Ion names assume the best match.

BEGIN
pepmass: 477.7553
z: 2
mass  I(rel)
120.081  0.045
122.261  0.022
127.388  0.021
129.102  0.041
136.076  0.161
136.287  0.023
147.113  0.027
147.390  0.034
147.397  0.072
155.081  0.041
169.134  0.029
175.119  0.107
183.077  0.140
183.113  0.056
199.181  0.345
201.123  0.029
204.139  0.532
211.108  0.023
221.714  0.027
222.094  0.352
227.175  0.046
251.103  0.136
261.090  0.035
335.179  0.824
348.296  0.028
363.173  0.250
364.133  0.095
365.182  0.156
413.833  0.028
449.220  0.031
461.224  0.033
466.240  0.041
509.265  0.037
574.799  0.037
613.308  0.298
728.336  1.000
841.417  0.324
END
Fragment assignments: 175.12 y1 | 466.24 y3 | 613.31 y4 | 728.34 y5 | 841.42 y6 | 227.18 b2 | 199.18 a2 | 120.08 imm(F) | 136.08 imm(Y)
Proposed sequence: IIDFYQR [98%]
Formula: C45H67N11O12
Precursor mass error: -1.1 ppm
Cleavages seen: 5 of 6
Measured neutral mass: 953.496 Da
Residues whose order the peaks leave open: Y5-Q6

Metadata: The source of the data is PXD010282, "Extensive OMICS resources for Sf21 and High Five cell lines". Organisms in this study: Spodoptera frugiperda and Trichoplusia ni. Experimental condition: strain: High Five; material: cells; extract: tryptic peptides, high pH reversed-phase prefractionated; method: MaxQuant Andromeda peak list, HCD FTMS. Proteins were proteolysed with trypsin. The software merged each recognised isotope cluster into one peak at charge 1.